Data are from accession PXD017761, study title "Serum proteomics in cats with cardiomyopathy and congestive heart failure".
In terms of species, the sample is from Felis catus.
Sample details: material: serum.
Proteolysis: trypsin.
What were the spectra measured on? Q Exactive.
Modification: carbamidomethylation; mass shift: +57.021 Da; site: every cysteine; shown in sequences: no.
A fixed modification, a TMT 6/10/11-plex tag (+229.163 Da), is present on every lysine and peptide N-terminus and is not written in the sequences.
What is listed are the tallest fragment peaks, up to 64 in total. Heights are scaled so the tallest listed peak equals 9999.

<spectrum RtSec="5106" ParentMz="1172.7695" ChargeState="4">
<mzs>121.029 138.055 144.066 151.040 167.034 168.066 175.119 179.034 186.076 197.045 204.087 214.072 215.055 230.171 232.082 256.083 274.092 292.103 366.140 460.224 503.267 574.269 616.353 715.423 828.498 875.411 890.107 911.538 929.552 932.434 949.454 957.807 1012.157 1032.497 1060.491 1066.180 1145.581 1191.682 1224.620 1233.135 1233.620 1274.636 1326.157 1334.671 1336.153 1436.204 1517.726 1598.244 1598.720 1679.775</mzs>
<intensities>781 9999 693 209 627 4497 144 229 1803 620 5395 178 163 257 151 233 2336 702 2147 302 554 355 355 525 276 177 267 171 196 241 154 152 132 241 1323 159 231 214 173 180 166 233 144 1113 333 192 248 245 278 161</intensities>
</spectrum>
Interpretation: SADLVLTYVGPQHVGNYSCR with an N-glycan of about 2223 Da, composition not settled [0.90]
Observed mass: 4687.049 Da
Fragment ions: 138.055 = HexNAc fragment oxonium | 144.066 = HexNAc fragment oxonium | 168.066 = HexNAc-2H2O oxonium | 175.119 = y1 | 186.076 = HexNAc-H2O oxonium | 204.087 = HexNAc oxonium | 230.171 = cleaved tag | 366.140 = HexHexNAc oxonium | 503.267 = b3 | 616.353 = b4 | 715.423 = b5 | 828.498 = b6 | 890.107 = Y1^3+ | 911.538 = b7-18 | 929.552 = b7 | 957.807 = Y2^3+ | 1191.682 = b9 | 1233.135 = Y0^2+ | 1334.671 = Y1^2+ | 1436.204 = Y2^2+